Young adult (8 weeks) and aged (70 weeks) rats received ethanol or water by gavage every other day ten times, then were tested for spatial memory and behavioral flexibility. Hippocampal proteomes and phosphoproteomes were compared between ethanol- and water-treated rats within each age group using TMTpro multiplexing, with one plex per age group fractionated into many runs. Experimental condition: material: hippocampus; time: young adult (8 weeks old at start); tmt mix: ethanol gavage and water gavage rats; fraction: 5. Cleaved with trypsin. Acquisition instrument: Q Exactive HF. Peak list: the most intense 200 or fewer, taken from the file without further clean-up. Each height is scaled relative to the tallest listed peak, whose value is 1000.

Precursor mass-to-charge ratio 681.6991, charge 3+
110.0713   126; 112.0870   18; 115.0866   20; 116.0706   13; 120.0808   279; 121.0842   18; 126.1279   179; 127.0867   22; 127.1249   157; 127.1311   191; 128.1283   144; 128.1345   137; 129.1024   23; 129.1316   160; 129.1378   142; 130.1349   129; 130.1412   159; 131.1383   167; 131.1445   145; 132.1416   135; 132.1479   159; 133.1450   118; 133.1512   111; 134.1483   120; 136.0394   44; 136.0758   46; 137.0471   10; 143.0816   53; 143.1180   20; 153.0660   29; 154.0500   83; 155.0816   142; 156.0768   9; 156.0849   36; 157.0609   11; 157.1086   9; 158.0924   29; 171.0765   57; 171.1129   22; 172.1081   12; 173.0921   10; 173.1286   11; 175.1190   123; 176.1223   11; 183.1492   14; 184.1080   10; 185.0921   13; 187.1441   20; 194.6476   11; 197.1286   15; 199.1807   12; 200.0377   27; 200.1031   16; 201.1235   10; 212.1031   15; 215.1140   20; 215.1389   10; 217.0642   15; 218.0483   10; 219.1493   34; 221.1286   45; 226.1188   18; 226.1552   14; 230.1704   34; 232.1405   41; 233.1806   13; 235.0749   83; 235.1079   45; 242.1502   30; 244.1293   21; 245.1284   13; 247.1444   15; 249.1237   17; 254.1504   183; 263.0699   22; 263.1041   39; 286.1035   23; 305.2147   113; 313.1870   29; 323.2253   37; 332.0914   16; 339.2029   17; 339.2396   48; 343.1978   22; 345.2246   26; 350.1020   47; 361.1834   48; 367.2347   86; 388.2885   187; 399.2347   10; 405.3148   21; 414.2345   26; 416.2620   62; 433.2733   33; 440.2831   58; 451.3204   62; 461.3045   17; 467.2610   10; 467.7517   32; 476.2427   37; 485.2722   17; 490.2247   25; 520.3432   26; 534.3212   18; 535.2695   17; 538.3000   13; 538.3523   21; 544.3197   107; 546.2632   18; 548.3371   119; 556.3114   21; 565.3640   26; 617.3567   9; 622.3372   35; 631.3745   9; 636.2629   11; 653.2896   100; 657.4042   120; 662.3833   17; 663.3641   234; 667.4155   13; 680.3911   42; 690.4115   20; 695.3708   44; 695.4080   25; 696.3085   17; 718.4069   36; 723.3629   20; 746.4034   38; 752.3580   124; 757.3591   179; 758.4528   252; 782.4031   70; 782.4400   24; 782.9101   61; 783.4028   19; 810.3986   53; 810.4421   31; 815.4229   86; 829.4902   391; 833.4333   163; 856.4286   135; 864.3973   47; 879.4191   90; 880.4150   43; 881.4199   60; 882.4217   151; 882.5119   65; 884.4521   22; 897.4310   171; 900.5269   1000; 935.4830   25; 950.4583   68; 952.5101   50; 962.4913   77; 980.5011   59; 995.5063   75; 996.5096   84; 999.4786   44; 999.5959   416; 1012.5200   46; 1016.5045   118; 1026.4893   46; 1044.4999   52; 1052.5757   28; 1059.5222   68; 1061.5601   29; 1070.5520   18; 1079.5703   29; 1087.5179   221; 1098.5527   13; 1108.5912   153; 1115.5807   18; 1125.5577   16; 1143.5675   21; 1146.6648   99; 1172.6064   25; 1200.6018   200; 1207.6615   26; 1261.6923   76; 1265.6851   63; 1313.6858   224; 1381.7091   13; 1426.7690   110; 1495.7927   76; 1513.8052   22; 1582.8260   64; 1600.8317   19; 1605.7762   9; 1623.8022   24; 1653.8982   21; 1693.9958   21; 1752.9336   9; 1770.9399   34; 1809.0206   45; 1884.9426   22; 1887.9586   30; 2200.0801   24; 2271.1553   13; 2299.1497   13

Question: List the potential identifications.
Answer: SM(+15.99)DK(+304.21)DFVAATIQAIGR
Chance of being right: 0.99

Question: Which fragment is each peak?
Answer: 112.09 imm(R-NH3), 115.09 int. AA-CO, 120.08 imm(F), 121.08 imm(F) iso1, 126.13 reporter, 127.12 reporter, 127.13 reporter, 128.13 reporter, 128.13 reporter, 129.13 reporter, 129.14 reporter, 130.13 reporter, 130.14 reporter, 131.14 reporter, 131.14 reporter, 132.14 reporter, 132.15 reporter, 133.15 reporter, 133.15 reporter, 134.15 reporter, 143.08 int. AA, 143.12 int. VA-CO, 155.08 int. AT-H2O, 156.08 int. AT-H2O iso1, 157.11 y1-H2O, 158.09 y1-NH3, 171.08 b2-CH4SO, 171.11 int. VA, 172.11 int. QA-CO, 173.09 int. AT, 175.12 y1, 176.12 y1 iso1, 187.14 int. TI-CO, 197.13 int. TI-H2O, 200.10 int. QA, 215.11 y2-NH3, 215.14 int. TI, 217.06 b2-H2O, 219.15 int. FV-CO, 226.12 int. AAT-H2O, 232.14 y2, 235.07 b2, 235.11 int. DF-CO, 242.15 int. IQ, 244.13 int. AAT, 247.14 int. FV, 263.07 int. M(+15.99)D, 263.10 int. DF, 286.10 b3-CH4SO, 305.21 whole tag, 313.19 int. IQA, 332.09 b3-H2O, 343.20 int. TIQ, 345.22 y3, 350.10 b3, 399.23 y4-NH3, 414.23 int. ATIQ, 416.26 y4, 520.34 int. DK(+304.21)-CO, 544.32 y5, 548.34 int. DK(+304.21), 657.40 y6, 663.36 int. DK(+304.21)D, 695.37 int. M(+15.99)DK(+304.21), 695.41 int. K(+304.21)DF, 718.41 b4-CH4SO, 758.45 y7, 782.40 b4, 783.40 b4 iso1, 810.40 int. M(+15.99)DK(+304.21)D, 829.49 y8, 833.43 b5-CH4SO, 879.42 b5-H2O, 880.42 b5-H2O iso1, 882.51 y9-H2O, 897.43 b5, 900.53 y9, 980.50 b6-CH4SO, 999.60 y10, 1016.50 a6, 1026.49 b6-H2O, 1044.50 b6, 1079.57 b7-CH4SO, 1115.58 a7, 1125.56 b7-H2O, 1143.57 b7, 1146.66 y11, 1261.69 y12, 1694.00 y13, 1809.02 y14